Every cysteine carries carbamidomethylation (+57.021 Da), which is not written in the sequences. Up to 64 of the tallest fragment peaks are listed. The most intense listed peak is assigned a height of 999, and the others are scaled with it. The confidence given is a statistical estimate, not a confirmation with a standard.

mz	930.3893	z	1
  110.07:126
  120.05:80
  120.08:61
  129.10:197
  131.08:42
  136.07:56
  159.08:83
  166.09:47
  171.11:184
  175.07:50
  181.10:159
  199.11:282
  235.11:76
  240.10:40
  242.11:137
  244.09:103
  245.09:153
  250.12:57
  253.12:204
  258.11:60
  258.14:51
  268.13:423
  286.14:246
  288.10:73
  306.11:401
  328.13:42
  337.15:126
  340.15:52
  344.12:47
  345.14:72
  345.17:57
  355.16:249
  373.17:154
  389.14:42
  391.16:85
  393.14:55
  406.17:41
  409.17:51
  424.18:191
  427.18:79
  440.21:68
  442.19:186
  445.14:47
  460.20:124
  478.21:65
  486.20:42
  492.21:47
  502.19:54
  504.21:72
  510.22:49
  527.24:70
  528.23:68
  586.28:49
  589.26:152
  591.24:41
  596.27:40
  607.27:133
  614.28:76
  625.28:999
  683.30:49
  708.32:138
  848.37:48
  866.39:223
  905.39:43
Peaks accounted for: 166.09 (y1 +F), 253.12 (y2 +S), 340.15 (y3 +S), 427.18 (y4 +S), 528.23 (y5 +T), 625.28 (y6 +P), 159.08 (b2 +SA), 306.11 (b3 +M[Oxidation]), 504.21 (b5 +PT), 591.24 (b6 +S), 235.11 (y2-H2O), 409.17 (y4-H2O), 510.22 (y5-H2O), 607.27 (y6-H2O), 708.32 (y7-CH4SO), 242.11 (b3-CH4SO), 440.21 (b5-CH4SO), 486.20 (b5-H2O), 527.24 (b6-CH4SO), 614.28 (b7-CH4SO), 131.08 (a2), 866.39 (prec-CH4SO), 268.13 (int. PTS-H2O), 286.14 (int. PTS), 373.17 (int. PTSS), 460.20 (int. PTSSS), 120.08 (immonium F)
Peptide: SAM[Oxidation]PTSSSF 99%
Share of listed intensity explained: 55%; Bonds covered: 7 of 8; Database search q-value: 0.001; Source protein: Centrosomal protein of 170 kDa (CEP170, Q5SW79); Residues: 1273-1281; Order not shown by the fragments: S1-A2

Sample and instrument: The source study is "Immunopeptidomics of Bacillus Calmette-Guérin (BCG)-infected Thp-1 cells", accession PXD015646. Sample details: organism: Homo sapiens infected with Mycobacterium bovis BCG; strain: THP-1; material: macrophage-like cells (PMA-differentiated); treatment: infection with BCG-GFP; extract: HLA class I-bound peptides (W6/32 immunoprecipitation); fraction: pooled even HPLC fractions. The spectra come from peptides that were not subjected to protease digestion. Spectra were acquired on Orbitrap Fusion Lumos.